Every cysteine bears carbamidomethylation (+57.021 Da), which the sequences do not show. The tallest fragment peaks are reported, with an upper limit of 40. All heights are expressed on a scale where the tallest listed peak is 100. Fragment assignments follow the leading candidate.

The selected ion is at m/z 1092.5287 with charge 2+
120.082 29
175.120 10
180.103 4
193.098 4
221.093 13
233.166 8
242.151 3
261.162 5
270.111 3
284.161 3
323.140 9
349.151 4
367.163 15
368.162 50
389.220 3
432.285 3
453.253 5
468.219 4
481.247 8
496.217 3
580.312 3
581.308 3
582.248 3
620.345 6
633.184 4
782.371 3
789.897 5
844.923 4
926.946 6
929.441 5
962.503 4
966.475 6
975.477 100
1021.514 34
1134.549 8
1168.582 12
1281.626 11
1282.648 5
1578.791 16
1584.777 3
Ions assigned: [(175.120, "y1"), (580.312, "y4"), (1021.514, "y8"), (1168.582, "y9"), (926.946, "y16^2+"), (975.477, "y17^2+"), (966.475, "y17-H2O^2+"), (233.166, "int LF-CO"), (261.162, "int LF"), (270.111, "int PGD"), (367.163, "int PPGD"), (120.082, "Imm-F")]
Top hit: FSPPGDTNSLFPGTWYLER
Reliability: 90%
Modifications: none
Theoretical neutral mass: 2183.0324 Da
Mass error: +4.8 ppm
Explained intensity: 54%
Cleavages seen: 6 of 18

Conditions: In terms of species, the sample is from Homo sapiens. Fragmentation by HCD.